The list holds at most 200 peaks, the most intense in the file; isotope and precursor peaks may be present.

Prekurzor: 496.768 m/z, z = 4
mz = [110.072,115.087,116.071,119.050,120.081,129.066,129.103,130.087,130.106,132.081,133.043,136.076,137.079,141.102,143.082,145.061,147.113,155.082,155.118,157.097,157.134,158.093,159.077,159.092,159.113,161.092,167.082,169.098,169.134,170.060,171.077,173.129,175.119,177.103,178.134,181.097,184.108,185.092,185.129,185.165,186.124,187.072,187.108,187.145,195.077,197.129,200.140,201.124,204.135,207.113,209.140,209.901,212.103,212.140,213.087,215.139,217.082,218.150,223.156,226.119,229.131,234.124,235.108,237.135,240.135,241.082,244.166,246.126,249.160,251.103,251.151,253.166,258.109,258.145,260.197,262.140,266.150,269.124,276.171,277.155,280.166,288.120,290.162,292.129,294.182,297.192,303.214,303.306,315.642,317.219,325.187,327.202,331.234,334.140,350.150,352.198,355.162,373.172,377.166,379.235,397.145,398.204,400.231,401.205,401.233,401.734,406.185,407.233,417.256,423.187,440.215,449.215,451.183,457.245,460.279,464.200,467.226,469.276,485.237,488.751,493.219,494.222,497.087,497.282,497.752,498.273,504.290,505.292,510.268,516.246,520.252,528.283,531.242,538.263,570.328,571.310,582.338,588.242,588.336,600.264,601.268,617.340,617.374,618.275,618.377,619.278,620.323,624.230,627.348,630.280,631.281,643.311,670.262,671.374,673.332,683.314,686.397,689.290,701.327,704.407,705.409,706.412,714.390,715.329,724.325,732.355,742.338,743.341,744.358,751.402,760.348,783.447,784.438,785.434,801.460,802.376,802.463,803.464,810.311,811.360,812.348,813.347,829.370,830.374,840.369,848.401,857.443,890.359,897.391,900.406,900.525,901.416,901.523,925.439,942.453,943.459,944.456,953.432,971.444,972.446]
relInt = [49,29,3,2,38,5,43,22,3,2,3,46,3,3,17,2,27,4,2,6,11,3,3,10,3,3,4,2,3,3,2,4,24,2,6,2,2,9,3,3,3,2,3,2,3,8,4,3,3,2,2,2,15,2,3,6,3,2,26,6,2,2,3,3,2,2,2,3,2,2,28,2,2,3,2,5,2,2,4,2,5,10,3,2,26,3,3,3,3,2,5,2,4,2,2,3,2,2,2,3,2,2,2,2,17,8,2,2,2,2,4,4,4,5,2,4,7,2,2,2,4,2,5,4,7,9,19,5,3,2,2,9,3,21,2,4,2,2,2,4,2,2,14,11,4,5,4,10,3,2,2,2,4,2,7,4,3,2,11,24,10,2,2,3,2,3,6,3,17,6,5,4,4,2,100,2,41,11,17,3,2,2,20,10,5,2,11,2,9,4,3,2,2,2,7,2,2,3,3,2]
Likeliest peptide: AASGTKEDPNLVPSISNKR
Certainty: 99%
Alternative assignments: none close
Chemical formula: C83H142N26O30
Calculated mass: 1983.0385 Da
Explained intensity: 32%
Bonds covered: 11 of 18
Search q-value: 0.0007
Observed mass: 1983.043 Da
Order not shown by the fragments: S3-D8, P9-N10
Marked peaks:
mz,ion
115.087,a2
143.082,b2
158.093,y1-NH3
175.119,y1
212.103,b3-H2O
269.124,b4-H2O
303.214,y2
325.187,internal PNL
327.202,internal NLV
355.162,internal KED-H2O
373.172,internal KED
400.231,y3-NH3
401.233,y7++
401.734,y7++ M+1
417.256,y3
440.215,internal DPNL
504.290,y4
505.292,y4 M+1
617.374,y5
618.377,y5 M+1
627.348,internal PSISNK
686.397,y6-H2O
704.407,y6
705.409,y6 M+1
706.412,y6 M+2
732.355,a8
742.338,b8-H2O
743.341,b8-H2O M+1
760.348,b8
783.447,y7-H2O
784.438,y7-NH3
801.460,y7
802.463,y7 M+1
803.464,y7 M+2
840.369,b9-NH3
900.525,y8
901.523,y8 M+1
953.432,b10-H2O
971.444,b10
972.446,b10 M+1

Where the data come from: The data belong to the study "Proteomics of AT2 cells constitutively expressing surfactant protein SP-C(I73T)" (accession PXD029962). The sample derives from Mus musculus. The sample: strain: C57BL/6J; material: isolated lung alveolar type 2 cells; genotype: wild type (WT/CreERT). The proteins were cleaved with trypsin. Measured on Q Exactive HF (HCD).